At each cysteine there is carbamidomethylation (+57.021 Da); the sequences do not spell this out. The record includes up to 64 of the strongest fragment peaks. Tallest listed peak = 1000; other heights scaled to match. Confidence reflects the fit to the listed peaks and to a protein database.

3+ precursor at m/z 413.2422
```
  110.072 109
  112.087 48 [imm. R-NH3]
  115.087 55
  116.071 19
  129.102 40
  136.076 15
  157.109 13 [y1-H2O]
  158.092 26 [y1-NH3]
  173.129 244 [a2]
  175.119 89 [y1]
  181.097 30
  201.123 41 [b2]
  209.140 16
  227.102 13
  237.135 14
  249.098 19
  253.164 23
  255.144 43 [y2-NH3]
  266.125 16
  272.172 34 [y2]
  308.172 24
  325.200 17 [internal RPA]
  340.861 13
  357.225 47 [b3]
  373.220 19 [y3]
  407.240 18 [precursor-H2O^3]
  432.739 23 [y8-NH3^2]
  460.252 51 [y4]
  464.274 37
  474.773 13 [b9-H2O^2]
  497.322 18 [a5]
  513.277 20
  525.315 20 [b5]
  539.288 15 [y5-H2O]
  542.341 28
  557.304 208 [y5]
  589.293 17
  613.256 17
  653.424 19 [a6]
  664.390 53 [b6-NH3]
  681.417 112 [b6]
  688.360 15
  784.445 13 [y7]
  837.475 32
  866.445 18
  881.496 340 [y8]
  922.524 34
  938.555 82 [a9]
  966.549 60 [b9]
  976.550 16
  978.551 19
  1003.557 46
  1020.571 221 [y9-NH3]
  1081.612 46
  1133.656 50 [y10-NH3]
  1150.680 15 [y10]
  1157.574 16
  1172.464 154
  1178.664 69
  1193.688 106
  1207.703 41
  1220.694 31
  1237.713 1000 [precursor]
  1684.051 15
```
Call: SLRPARPSTPR
Match probability: 0.99
PTMs: none; Share of listed intensity explained: 71%; Order not fixed by the main ion series: none

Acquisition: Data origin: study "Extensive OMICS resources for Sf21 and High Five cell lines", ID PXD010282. The study's record names Spodoptera frugiperda and Trichoplusia ni. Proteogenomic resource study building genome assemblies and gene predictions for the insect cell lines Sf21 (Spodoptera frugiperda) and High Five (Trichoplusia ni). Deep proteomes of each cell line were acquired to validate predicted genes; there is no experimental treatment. Sample details: strain: Sf21; material: cells; extract: tryptic peptides, high pH reversed-phase prefractionated; method: MaxQuant Andromeda peak list, HCD FTMS. Peptides were generated by digestion with trypsin. Peaks come from MaxQuant's processed lists, in which most multiply charged fragments are given as 1+.